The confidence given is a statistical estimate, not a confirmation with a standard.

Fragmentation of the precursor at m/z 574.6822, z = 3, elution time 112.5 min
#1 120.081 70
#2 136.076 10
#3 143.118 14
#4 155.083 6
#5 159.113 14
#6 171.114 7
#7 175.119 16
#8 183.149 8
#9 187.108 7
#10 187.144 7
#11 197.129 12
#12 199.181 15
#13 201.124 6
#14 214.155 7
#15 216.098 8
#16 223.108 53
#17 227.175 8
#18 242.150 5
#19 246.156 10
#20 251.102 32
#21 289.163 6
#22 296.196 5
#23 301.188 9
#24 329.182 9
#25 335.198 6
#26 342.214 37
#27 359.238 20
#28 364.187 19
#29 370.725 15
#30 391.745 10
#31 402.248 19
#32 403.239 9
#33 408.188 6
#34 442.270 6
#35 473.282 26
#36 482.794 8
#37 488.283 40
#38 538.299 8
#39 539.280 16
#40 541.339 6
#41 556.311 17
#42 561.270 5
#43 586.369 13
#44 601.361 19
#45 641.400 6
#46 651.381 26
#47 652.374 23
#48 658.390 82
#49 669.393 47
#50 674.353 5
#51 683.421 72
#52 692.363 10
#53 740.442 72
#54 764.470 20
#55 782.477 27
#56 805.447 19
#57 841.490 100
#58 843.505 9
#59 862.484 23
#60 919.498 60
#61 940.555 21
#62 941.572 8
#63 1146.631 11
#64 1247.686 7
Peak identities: 175.119 = y_1, 289.163 = y_2, 402.248 = y_3, 473.282 = y_4, 586.369 = y_5, 683.421 = y_6, 342.214 = y_6^2, 740.442 = y_7, 370.725 = y_7^2, 841.490 = y_8, 940.555 = y_9, 242.150 = b_2, 556.311 = b_6, 669.393 = b_7, 782.477 = b_8, 538.299 = b_6-18, 539.280 = b_6-17, 651.381 = b_7-18, 652.374 = b_7-17, 764.470 = b_8-18, 214.155 = a_2, 641.400 = a_7, 143.118 = internal LG-28, 155.083 = internal GP, 171.114 = internal LG, 199.181 = internal LL-28, 201.124 = internal VT, 227.175 = internal LL
First choice: QLGSGLLLVTGPLALNR
P(correct): 99%
Modifications: none
Formula: C77H136N22O22
Calculated mass: 1721.0200 Da
Precursor error: +2.8 ppm
Cleavages seen: 12 of 16
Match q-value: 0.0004
Measured neutral mass: 1721.025 Da
Residues the ladder does not order: Q1-L2, G3-L6

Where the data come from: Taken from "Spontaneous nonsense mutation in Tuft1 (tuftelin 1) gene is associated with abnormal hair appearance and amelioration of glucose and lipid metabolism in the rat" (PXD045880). Species: Rattus norvegicus. Conditions of this sample: strain: BXH6 recombinant inbred; material: liver; genotype: Tuft1 nonsense mutant. Cleavage enzyme: trypsin. Data were collected with HCD fragmentation on Orbitrap Exploris 480.